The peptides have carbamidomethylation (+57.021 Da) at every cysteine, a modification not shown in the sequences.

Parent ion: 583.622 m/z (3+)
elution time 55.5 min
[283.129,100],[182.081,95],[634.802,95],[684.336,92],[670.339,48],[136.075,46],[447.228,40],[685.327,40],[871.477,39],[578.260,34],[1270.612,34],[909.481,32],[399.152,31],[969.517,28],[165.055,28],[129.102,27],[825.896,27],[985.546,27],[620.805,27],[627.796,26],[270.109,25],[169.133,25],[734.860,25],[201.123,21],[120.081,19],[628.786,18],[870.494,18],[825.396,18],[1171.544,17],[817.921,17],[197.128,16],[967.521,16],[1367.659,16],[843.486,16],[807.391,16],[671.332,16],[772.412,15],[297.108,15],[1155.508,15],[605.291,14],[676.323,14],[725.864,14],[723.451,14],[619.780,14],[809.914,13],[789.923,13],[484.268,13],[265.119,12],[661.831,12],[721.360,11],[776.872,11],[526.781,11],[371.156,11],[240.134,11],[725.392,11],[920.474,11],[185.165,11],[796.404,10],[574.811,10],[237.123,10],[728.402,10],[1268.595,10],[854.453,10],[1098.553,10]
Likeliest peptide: VPGDEPREKMDLVTY - fairly high
Mods: none
Calculated monoisotopic mass: 1747.8451 Da
Intensity explained: 35%
Backbone bonds with an ion: 6 of 14
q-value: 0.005
From protein: 2',3'-cyclic-nucleotide 3'-phosphodiesterase (CNP, P09543)
Location: 227-241
Species: Homo sapiens
Measured neutral mass: 1747.844 Da
Order taken from the database: G3-D11
Fragment assignments: 136.075 (imm(Y)); 169.133 (a2+); 182.081 (y1+); 197.128 (b2+); 265.119 (y2-H2O+); 270.109 (int PGD); 283.129 (y2+); 399.152 (int PGDE); 627.796 (b11++); 684.336 (b12++); 776.872 (y13++); 825.396 (y14++); 825.896 (y14++ isotope); 1367.659 (b12+)

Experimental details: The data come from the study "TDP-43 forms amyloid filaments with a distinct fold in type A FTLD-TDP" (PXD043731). Species sampled: Homo sapiens. Protein cleavage by chymotrypsin. Recorded with HCD fragmentation (instrument: Orbitrap Eclipse).